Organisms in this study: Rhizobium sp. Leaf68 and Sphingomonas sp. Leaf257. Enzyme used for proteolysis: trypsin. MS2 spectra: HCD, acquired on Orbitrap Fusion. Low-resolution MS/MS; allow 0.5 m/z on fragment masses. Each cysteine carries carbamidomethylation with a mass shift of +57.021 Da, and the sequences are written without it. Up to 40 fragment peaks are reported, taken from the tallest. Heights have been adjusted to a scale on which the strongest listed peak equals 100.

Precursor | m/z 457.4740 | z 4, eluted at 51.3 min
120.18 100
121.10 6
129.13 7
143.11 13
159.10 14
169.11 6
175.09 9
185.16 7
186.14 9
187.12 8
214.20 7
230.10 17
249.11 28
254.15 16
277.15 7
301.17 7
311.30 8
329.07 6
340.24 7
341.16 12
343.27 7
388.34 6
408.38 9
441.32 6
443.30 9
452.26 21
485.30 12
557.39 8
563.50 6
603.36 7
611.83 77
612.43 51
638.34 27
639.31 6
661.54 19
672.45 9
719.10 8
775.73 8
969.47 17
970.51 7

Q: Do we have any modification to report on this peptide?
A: None.

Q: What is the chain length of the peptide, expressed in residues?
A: 16 residues in total.

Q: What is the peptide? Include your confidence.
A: FEGGDVPRPPHWGGYR
ID confidence: high

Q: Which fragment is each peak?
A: 175.09 (y1); 452.26 (y4); 638.34 (y5); 388.34 (y6^2); 969.47 (y8); 485.30 (y8^2); 563.50 (y9^2); 611.83 (y10^2); 408.38 (y10^3); 661.54 (y11^2); 441.32 (y11^3); 719.10 (y12^2); 775.73 (y14^2); 277.15 (b2); 249.11 (a2); 120.18 (immonium F); 159.10 (immonium W); 639.31 (y5+i); 970.51 (y8+i)

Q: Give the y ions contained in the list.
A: y1, y4, y5, y6, y8, y9, y10, y11, y12 and y14.

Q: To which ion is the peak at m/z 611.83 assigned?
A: m/z 611.83 is assigned as y10^2, that is, the last 10 residues (PRPPHWGGYR), charge 2+.